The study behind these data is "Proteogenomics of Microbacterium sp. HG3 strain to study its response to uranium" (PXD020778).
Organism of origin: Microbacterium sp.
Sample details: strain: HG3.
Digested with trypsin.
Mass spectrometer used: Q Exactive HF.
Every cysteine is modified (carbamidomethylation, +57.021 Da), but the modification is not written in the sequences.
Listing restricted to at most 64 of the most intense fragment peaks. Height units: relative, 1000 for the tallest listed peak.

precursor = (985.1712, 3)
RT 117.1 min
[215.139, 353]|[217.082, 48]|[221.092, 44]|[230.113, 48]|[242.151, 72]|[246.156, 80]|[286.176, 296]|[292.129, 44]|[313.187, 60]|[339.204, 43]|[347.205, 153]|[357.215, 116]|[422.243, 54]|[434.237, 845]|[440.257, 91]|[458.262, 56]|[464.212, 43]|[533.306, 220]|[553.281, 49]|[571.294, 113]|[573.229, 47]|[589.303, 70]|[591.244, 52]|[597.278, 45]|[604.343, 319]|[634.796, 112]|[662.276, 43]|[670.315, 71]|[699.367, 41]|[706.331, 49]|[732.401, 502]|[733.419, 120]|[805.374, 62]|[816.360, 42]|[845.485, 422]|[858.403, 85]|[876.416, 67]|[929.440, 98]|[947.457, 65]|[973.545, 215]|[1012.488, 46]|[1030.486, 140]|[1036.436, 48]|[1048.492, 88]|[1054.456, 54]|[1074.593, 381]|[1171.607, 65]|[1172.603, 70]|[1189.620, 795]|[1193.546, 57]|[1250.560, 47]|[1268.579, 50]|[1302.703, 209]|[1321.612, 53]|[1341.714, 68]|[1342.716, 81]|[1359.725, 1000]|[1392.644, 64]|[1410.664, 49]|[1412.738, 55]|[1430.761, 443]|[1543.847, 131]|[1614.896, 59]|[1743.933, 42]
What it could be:
- TLAATMTDAATYGAALAGIDTQIQAVSTAR: 0.99
Mods: none
Bond coverage: 25 of 29
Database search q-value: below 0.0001
Neutral mass: 2952.492 Da
Order not shown by the fragments: T1-L2, T7-D8, Y12-G13, A29-R30
Fragment matches:
[215.139, 353] <b2>|[217.082, 48] <TD internal>|[221.092, 44] <YG internal>|[230.113, 48] <TQ internal>|[242.151, 72] <QI internal>|[246.156, 80] <y2>|[286.176, 296] <b3>|[292.129, 44] <YGA internal>|[313.187, 60] <IQA internal>|[339.204, 43] <b4-H2O>|[347.205, 153] <y3>|[357.215, 116] <b4>|[422.243, 54] <?>|[434.237, 845] <y4>|[440.257, 91] <?>|[458.262, 56] <b5>|[464.212, 43] <?>|[533.306, 220] <y5>|[553.281, 49] <?>|[571.294, 113] <b6-H2O>|[573.229, 47] <?>|[589.303, 70] <b6>|[591.244, 52] <?>|[597.278, 45] <?>|[604.343, 319] <y6>|[634.796, 112] <?>|[662.276, 43] <?>|[670.315, 71] <?>|[699.367, 41] <?>|[706.331, 49] <?>|[732.401, 502] <y7>|[733.419, 120] <?>|[805.374, 62] <b8>|[816.360, 42] <?>|[845.485, 422] <y8>|[858.403, 85] <b9-H2O>|[876.416, 67] <b9>|[929.440, 98] <b10-H2O>|[947.457, 65] <b10>|[973.545, 215] <y9>|[1012.488, 46] <?>|[1030.486, 140] <b11-H2O>|[1036.436, 48] <?>|[1048.492, 88] <b11>|[1054.456, 54] <?>|[1074.593, 381] <y10>|[1171.607, 65] <y11-H2O>|[1172.603, 70] <y11-NH3>|[1189.620, 795] <y11>|[1193.546, 57] <b12-H2O>|[1250.560, 47] <?>|[1268.579, 50] <b13>|[1302.703, 209] <y12>|[1321.612, 53] <b14-H2O>|[1341.714, 68] <y13-H2O>|[1342.716, 81] <y13-H2O isotope>|[1359.725, 1000] <y13>|[1392.644, 64] <b15-H2O>|[1410.664, 49] <b15>|[1412.738, 55] <?>|[1430.761, 443] <y14>|[1543.847, 131] <y15>|[1614.896, 59] <y16>|[1743.933, 42] <?>